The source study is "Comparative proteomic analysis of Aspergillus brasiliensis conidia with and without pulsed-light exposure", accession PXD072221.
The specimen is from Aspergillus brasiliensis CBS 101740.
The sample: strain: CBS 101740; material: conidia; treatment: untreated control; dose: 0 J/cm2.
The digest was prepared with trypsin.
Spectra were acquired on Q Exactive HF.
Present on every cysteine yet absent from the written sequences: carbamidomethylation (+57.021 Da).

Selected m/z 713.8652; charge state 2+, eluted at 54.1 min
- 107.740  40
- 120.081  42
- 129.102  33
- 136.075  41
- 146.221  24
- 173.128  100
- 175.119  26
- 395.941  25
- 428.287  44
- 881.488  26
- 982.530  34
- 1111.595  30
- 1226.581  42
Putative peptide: TVDETYYPGLIR
P(correct): 90%
Molecular formula: C65H99N15O21
Calculated monoisotopic mass: 1425.7140 Da
Matched intensity: 59%
Cleavages seen: 5 of 11
Protein's organism: Aspergillus brasiliensis
Residues the ladder does not order: T1-V2, Y6-I11
Identified fragments:
  136.075 imm. Y
  173.128 a2+
  175.119 y1+
  881.488 y7+
  982.530 y8+
  1111.595 y9+
  1226.581 y10+